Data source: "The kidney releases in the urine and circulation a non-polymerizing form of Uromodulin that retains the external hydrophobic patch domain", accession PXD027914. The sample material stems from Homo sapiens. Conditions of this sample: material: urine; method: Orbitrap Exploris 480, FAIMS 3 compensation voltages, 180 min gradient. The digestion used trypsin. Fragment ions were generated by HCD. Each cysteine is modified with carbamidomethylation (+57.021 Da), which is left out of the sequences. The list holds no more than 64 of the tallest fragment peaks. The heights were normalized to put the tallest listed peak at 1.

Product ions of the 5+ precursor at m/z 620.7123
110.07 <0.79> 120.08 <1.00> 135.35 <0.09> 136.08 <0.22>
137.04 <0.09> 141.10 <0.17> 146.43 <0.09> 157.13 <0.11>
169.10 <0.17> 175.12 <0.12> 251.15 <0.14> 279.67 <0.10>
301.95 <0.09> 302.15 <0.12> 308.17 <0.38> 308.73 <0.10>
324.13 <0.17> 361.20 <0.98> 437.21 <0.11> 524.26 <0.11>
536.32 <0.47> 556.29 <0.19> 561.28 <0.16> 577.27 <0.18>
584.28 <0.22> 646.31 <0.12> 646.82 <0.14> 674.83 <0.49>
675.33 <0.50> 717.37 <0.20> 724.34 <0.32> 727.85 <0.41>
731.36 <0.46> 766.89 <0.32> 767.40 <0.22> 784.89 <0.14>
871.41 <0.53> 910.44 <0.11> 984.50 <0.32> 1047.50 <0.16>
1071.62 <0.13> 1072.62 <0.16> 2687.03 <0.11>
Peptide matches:
  LGHIEQMTHPFGLAIFGEHLFFTDWR [0.99]
Formula: C147H207N37O36S | Monoisotopic mass: 3098.5225 Da | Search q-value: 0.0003 | Source protein: Low-density lipoprotein receptor-related protein 2 (LRP2, P98164) | Protein positions: 907-932 | Taxon: Homo sapiens
Fragment matches: 175.12 (y1) | 361.20 (y2) | 577.27 (y4) | 724.34 (y5) | 871.41 (y6) | 984.50 (y7) | 561.28 (y8^2) | 727.85 (y11^2) | 308.17 (b3) | 910.44 (b8) | 1047.50 (b9) | 524.26 (b9^2) | 646.31 (b11^2) | 674.83 (b12^2) | 766.89 (b14^2) | 251.15 (internal-HI) | 302.15 (internal-PFG) | 324.13 (internal-GEH) | 437.21 (internal-GHIE) | 110.07 (imm. H) | 120.08 (imm. F) | 675.33 (b12^2 13C)